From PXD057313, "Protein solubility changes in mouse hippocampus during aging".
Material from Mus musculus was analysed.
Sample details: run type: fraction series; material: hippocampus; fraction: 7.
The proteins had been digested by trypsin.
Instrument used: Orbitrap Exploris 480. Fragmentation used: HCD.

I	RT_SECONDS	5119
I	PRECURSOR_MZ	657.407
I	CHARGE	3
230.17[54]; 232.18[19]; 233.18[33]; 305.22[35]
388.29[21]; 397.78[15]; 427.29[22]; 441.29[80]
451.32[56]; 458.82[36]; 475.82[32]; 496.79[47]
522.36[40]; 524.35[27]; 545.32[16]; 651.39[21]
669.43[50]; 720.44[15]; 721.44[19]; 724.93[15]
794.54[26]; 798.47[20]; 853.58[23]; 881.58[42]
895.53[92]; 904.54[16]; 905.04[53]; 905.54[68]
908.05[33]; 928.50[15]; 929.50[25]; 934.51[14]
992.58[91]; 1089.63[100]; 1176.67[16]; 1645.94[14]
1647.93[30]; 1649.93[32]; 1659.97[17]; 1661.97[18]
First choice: [+304.2071]-GK[+304.2071]SPPPEFAK[+304.2071]
Chance of being right: 0.99
Could also be: n/a
PTMs: a TMTpro tag on the N-terminus, a TMTpro tag on K2 and a TMTpro tag on K10 | Monoisotopic mass: 1969.1818 Da | Matched intensity: 56% | Source protein: Importin subunit alpha-5 (Kpna1, Q60960) | Location: 242-251 | Observed mass: 1969.199 Da
Labelled peaks:
| m/z | ion |
|---|---|
| 451.32 | y1 +K[+304.2071] |
| 522.36 | y2 +A |
| 669.43 | y3 +F |
| 798.47 | y4 +E |
| 895.53 | y5 +P |
| 992.58 | y6 +P |
| 496.79 | y6 2+ |
| 1089.63 | y7 +P |
| 545.32 | y7 2+ |
| 1176.67 | y8 +S |
| 794.54 | b2 +[+304.2071]-GK[+304.2071] |
| 397.78 | b2 2+ |
| 881.58 | b3 +S |
| 441.29 | b3 2+ |
| 651.39 | b7 2+ |
| 724.93 | b8 2+ +F |
| 853.58 | a3 |
| 305.22 | intact tag |